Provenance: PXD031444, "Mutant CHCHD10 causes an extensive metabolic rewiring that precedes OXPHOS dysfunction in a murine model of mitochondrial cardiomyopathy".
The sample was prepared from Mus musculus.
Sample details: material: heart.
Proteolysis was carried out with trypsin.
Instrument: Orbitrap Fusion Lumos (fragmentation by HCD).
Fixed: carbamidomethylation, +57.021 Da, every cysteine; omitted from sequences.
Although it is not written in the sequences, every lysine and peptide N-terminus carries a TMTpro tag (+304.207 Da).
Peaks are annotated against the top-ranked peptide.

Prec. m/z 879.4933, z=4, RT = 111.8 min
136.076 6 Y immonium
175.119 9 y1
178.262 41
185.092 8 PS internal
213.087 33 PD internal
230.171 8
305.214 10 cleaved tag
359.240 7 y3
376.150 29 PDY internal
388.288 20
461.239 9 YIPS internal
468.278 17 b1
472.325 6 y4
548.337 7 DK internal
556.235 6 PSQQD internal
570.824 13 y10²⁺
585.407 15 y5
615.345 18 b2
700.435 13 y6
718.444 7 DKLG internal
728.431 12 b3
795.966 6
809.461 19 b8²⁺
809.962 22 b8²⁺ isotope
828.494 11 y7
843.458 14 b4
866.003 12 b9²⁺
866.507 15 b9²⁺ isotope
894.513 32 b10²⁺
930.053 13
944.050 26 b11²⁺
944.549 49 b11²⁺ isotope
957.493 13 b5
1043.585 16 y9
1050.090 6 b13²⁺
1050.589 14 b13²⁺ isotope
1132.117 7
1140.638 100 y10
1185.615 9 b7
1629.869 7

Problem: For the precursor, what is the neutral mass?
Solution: That works out to 3513.944 Da: (m/z − 1.00728) × 4.

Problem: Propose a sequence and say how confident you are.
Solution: YFLDNLDKLGVPDYIPSQQDILLAR - 99%

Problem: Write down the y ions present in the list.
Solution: y1, y3, y4, y5, y6, y7, y9 and y10.